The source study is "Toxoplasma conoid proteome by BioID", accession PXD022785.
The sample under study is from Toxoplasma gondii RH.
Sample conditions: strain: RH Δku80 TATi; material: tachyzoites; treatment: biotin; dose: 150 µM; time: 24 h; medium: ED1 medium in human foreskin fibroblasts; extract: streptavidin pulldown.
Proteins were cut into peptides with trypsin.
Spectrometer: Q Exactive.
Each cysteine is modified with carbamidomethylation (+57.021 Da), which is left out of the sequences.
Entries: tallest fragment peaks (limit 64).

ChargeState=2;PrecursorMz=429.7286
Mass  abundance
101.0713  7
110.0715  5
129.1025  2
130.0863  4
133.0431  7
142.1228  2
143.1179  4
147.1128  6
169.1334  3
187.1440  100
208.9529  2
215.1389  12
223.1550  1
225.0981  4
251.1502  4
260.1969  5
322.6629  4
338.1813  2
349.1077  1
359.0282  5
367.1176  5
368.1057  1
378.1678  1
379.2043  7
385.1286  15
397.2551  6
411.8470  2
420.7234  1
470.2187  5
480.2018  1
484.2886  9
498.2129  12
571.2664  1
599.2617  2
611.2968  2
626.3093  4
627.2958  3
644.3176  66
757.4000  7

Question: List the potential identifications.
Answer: TLCSHIK - 99%

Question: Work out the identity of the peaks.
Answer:
mz,ion
110.0715,immonium H
129.1025,y1-H2O
130.0863,y1-NH3
133.0431,immonium C(cam)
147.1128,y1
187.1440,a2
215.1389,b2
223.1550,internal HI-CO
225.0981,internal SH
251.1502,internal HI
260.1969,y2
322.6629,y5++
338.1813,internal SHI
367.1176,internal CSH-H2O
379.2043,y6++
385.1286,internal CSH
397.2551,y3
420.7234,precursor-H2O++
484.2886,y4
498.2129,internal LCSH
571.2664,a5
599.2617,b5
626.3093,y5-H2O
627.2958,y5-NH3
644.3176,y5
757.4000,y6

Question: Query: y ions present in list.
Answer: y1, y2, y3, y4, y5 and y6.